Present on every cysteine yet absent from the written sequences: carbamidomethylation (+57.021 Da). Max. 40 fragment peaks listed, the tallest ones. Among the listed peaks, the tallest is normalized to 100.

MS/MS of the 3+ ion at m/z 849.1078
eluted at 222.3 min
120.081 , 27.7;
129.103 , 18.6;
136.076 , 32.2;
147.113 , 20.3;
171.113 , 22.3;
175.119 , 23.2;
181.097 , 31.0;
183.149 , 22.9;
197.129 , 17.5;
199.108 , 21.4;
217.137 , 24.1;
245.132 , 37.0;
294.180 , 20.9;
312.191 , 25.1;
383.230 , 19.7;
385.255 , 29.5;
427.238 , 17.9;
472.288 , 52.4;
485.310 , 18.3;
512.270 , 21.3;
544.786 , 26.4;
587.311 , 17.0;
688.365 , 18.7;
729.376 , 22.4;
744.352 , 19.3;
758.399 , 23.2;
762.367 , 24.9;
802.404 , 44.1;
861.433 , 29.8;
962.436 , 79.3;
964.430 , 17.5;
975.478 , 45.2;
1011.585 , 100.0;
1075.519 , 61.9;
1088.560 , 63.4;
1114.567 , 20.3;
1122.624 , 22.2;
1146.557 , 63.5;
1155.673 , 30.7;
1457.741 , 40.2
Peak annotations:
175.119	y_1 +R
385.255	y_3 +PL
472.288	y_4 +S
587.311	y_5 +D
688.365	y_6 +T
802.404	y_7 +N
962.436	y_8 +C
1075.519	y_9 +L
1146.557	y_10 +A
1457.741	y_13 +PTI
729.376	y_13²⁺
312.191	b_3 +PLT
512.270	b_5 +EA
762.367	b_7 +SY
861.433	b_8 +V
975.478	b_9 +N
1088.560	b_10 +L
294.180	b_3-H2O
744.352	b_7-H2O
183.149	a_2
171.113	internal-PT-CO
181.097	internal-PT-H2O
199.108	internal-PT
383.230	internal-PTIA
136.076	Y immonium
Proposed sequence: PLTEASYVNLPTIALCNTDSPLR
Match confidence: 98%
Chemical formula: C111H181N29O37S; Calculated mass: 2544.2894 Da; Error: +4.8 ppm; Share of listed intensity explained: 67%; Bonds covered: 15 of 22; Residues whose order the peaks leave open: P1-T3, E4-A5, S6-Y7, P11-I13, P21-L22

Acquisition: Sample source (organism): Homo sapiens. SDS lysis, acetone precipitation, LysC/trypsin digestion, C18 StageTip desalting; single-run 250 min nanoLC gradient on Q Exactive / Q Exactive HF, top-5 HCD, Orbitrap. Sample details: material: cell line; strain: OVISE. Fragmentation | HCD.